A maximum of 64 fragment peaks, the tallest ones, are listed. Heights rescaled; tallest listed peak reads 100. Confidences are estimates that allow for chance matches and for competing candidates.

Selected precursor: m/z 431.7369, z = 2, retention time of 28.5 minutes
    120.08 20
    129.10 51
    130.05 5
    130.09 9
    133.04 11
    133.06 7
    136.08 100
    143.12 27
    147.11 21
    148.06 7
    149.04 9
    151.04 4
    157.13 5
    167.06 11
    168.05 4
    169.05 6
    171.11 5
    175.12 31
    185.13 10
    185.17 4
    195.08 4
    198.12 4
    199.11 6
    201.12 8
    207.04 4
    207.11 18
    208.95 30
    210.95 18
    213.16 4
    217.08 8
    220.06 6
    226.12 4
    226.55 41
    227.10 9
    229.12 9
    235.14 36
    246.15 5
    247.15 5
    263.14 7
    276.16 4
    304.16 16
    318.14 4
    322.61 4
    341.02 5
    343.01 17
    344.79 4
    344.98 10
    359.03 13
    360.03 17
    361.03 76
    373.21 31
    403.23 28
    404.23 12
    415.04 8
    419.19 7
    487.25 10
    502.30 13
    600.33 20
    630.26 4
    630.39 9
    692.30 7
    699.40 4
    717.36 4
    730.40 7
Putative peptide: YVINPEK - very likely
Mods: none | Monoisotopic mass: 861.4596 Da | Precursor error: -0.4 ppm | Matched intensity: 32% | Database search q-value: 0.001 | Protein match: NADH-quinone oxidoreductase subunit NuoF (CBS1_03035, A0ABX5QRD5) | Position in protein: 544-550 | Protein's organism: Fervidobacterium changbaicum | Precursor neutral mass: 861.459 Da | Termini: one end was not made by the enzyme | Order not shown by the fragments: none
Peak identities: y(1)-H2O = 129.10 | y(1)-NH3 = 130.09 | immonium Y = 136.08 | y(1) = 147.11 | a(2) = 235.14 | b(2) = 263.14 | y(2) = 276.16 | y(3) = 373.21 | y(4) = 487.25 | y(5) = 600.33 | y(6) = 699.40

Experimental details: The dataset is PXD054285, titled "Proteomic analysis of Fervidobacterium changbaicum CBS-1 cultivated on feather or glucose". The sample was taken from Fervidobacterium changbaicum. The sample: strain: CBS-1; genome: CP026721. Digestion enzyme: trypsin. Instrument for these spectra: Orbitrap Exploris 480.